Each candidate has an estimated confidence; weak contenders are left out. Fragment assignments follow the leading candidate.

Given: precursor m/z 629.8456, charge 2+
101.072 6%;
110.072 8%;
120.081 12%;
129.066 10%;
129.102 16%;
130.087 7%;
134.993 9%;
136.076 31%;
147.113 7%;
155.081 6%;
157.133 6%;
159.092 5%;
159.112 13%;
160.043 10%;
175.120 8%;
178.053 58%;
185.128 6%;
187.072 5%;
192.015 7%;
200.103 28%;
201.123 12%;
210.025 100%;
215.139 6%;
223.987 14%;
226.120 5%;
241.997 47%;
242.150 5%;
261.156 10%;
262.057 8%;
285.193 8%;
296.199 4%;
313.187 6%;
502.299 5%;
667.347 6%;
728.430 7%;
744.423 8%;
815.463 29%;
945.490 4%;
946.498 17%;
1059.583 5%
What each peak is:
y7: 815.46
b3: 200.10
y8: 946.50
y1-18: 129.10
y2: 261.16
b2: 129.07
a4: 285.19
y6: 744.42
y1-17: 130.09
y1: 147.11
b4: 313.19
a2: 101.07
internal-GAL: 242.15
y4: 502.30
y9: 1059.58
Top hit: AGALMAIEQINK
How sure: very high
Chemical formula: C54H95N15O17S
Theoretical neutral mass: 1257.6751 Da
Cleavages seen: 8 of 11
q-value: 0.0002
Stretches of unproven order: A1-G2, I7-E8, Q9-I10

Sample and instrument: Protease for the digest: trypsin. MS used: Orbitrap Fusion. Where isotope peaks gave a fragment's charge, it was converted to its singly charged m/z.